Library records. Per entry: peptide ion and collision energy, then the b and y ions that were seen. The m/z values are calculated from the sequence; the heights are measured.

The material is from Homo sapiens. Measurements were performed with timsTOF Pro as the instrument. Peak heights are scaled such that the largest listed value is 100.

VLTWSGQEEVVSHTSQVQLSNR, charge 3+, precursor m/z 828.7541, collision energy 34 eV
314.207 = 45 [b3]
489.278 = 38 [y4]
587.319 = 46 [b5]
617.337 = 34 [y5]
628.821 = 44 [y11 2+]
678.355 = 67 [y12 2+]
716.405 = 72 [y6]
727.889 = 100 [y13 2+]
844.464 = 48 [y7]
931.496 = 38 [y8]
949.472 = 42 [y17 2+]
992.988 = 63 [y18 2+]
1086.027 = 49 [y19 2+]
1129.552 = 37 [b10]
1136.551 = 34 [y20 2+]
1256.634 = 18 [y11]

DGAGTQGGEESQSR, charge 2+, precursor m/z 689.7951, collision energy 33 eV
402.162 = 100 [b5]
477.242 = 98 [y4]
530.221 = 25 [b6]
606.284 = 73 [y5]
792.348 = 56 [y7]
849.370 = 98 [y8]
977.428 = 70 [y9]
1078.476 = 64 [y10]
1135.497 = 75 [y11]

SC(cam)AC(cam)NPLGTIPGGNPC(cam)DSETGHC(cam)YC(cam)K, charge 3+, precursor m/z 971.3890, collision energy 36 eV
307.143 = 51 [y2]
319.107 = 36 [b3]
470.207 = 36 [y3]
479.138 = 67 [b4]
593.181 = 50 [b5]
803.317 = 27 [b7]
814.300 = 90 [y13 2+]
919.848 = 55 [y16 2+]
925.365 = 50 [y7]
961.387 = 46 [b9]
976.390 = 84 [y17 2+]
1026.914 = 46 [y18 2+]
1054.408 = 41 [y8]
1055.425 = 64 [y19 2+]
1074.471 = 17 [b10]
1111.967 = 29 [y20 2+]
1141.440 = 46 [y9]
1160.493 = 100 [y21 2+]
1217.515 = 48 [y22 2+]
1297.530 = 56 [y23 2+]
1333.049 = 54 [y24 2+]

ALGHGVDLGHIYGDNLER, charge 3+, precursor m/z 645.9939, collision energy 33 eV
242.150 = 31 [b3]
379.209 = 15 [b4]
417.246 = 12 [y3]
436.230 = 25 [b5]
479.249 = 54 [b10 2+]
490.246 = 17 [y8 2+]
531.289 = 100 [y4]
535.299 = 19 [b6]
535.791 = 31 [b11 2+]
558.775 = 33 [y9 2+]
587.286 = 8 [y10 2+]
617.322 = 15 [b12 2+]
643.828 = 30 [y11 2+]
645.833 = 21 [b13 2+]
646.315 = 33 [y5]
650.326 = 26 [b7]
701.341 = 21 [y12 2+]
703.337 = 40 [y6]
703.347 = 14 [b14 2+]
750.876 = 25 [y13 2+]
760.368 = 30 [b15 2+]
763.410 = 16 [b8]
779.386 = 71 [y14 2+]
820.431 = 35 [b9]
847.916 = 42 [y15 2+]
866.400 = 44 [y7]
876.427 = 17 [y16 2+]
881.431 = 17 [b17 2+]
957.490 = 5 [b10]
979.484 = 19 [y8]
1116.543 = 17 [y9]
1173.565 = 7 [y10]
1401.676 = 2 [y12]
1557.766 = 2 [y14]

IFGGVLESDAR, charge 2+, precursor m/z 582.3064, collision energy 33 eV
246.156 = 20 [y2]
361.183 = 22 [y3]
375.203 = 25 [b4]
448.215 = 24 [y4]
474.271 = 25 [b5]
577.258 = 34 [y5]
690.342 = 100 [y6]
789.410 = 9 [y7]
846.432 = 12 [y8]
903.453 = 61 [y9]
1050.521 = 14 [y10]

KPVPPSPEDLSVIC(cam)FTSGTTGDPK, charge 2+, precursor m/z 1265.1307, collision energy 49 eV
517.262 = 100 [y5]
832.456 = 59 [b8]
1170.510 = 20 [y11]
1359.752 = 42 [b13]
1582.778 = 42 [y15]

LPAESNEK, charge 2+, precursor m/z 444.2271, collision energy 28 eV
390.198 = 29 [y3]
477.230 = 29 [y4]
606.273 = 92 [y5]
612.299 = 22 [b6]
677.310 = 50 [y6]
774.363 = 100 [y7]

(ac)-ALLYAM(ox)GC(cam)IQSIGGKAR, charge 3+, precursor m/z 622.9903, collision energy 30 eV
682.842 = 50 [y13 2+]
764.374 = 100 [y14 2+]
820.916 = 87 [y15 2+]
877.458 = 51 [y16 2+]
938.411 = 29 [b8]

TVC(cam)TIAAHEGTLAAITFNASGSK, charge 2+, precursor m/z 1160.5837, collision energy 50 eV
378.198 = 80 [y4]
563.278 = 100 [y6]
710.347 = 19 [y7]
717.360 = 70 [b7]
811.394 = 68 [y8]
854.419 = 45 [b8]
983.461 = 46 [b9]
995.516 = 60 [y10]
1066.553 = 64 [y11]
1325.652 = 48 [b13]
1337.706 = 16 [y14]

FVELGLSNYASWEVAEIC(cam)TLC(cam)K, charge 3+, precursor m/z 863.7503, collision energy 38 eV
376.187 = 70 [b3]
420.228 = 51 [y3]
681.306 = 61 [y5]
860.451 = 61 [b8]
865.400 = 64 [y14 2+]
923.432 = 64 [y7]
994.470 = 33 [y8]
1022.479 = 100 [y17 2+]
1093.538 = 53 [y9]
1094.552 = 85 [b10]
1222.581 = 31 [y10]
1495.692 = 47 [y12]

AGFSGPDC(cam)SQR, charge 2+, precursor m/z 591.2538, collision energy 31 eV
390.210 = 16 [y3]
420.188 = 27 [b5]
550.240 = 33 [y4]
665.267 = 9 [y5]
762.320 = 30 [y6]
819.341 = 40 [y7]
906.373 = 100 [y8]

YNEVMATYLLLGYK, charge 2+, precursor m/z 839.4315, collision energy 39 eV
278.114 = 63 [b2]
407.156 = 46 [b3]
480.282 = 28 [y4]
506.225 = 100 [b4]
593.366 = 30 [y5]
706.450 = 12 [y6]
869.513 = 35 [y7]
970.561 = 47 [y8]
1041.598 = 32 [y9]
1172.638 = 16 [y10]
1271.707 = 26 [y11]
1400.749 = 29 [y12]

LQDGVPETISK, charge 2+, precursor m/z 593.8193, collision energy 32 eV
234.145 = 21 [y2]
357.177 = 17 [b3]
448.277 = 11 [y4]
513.267 = 16 [b5]
577.319 = 36 [y5]
674.372 = 100 [y6]
773.440 = 12 [y7]
830.462 = 13 [y8]
840.410 = 16 [b8]
945.489 = 43 [y9]
1073.547 = 31 [y10]